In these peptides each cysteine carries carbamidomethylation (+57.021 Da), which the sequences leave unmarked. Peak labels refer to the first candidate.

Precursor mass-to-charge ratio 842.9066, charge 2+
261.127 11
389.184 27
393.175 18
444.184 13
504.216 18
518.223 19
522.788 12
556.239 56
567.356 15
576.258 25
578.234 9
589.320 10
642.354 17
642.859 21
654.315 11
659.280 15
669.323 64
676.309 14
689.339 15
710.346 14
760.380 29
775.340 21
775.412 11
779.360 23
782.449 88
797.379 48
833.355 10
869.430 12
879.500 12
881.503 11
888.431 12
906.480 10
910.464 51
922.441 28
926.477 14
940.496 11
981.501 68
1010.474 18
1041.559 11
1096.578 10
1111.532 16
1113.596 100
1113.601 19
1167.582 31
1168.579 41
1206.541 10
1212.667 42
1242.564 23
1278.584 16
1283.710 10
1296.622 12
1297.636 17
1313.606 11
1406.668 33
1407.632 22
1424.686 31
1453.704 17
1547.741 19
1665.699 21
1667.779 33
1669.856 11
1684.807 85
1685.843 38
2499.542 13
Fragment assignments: {"b2": 261.127, "b3": 389.184, "y3": 393.175, "int. QEW": 444.184, "b4": 518.223, "y4": 556.239, "y5": 669.323, "y12-18^2": 760.380, "b6": 775.340, "y6-18": 779.360, "y6": 797.379, "b7": 888.431, "y7": 910.464, "y8": 981.501, "y9": 1167.582, "y9 isotope": 1168.579, "y10": 1296.622, "y10 isotope": 1297.636, "y11-18": 1406.668, "y11-17": 1407.632, "y11": 1424.686, "precursor": 1684.807}
Top hit: M(ox)IQEWALQLYMDK
How sure: very strong
Competing matches: n/a
Modifications: oxidation on M1
Elemental formula: C76H117N17O22S2
Calculated monoisotopic mass: 1683.8001 Da
Precursor error: -0.8 ppm
Matched intensity: 47%
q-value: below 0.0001
Protein match: Vitellogenin-1-like (LOC116055247, A0A8D0DBR7)
Protein positions: 532-544
Residues the ladder does not order: M1-I2, M11-K13
Apparently also in the isolation window: RLPSLTNPYAVAMTSYALANENK (3+), giving b5 567.356, b7 782.449, b8 879.500, b10 1113.601, b11 1212.667, b12 1283.710

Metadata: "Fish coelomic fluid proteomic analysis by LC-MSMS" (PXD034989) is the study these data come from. The proteins underwent trypsin digestion. Mass spectrometer: timsTOF Pro.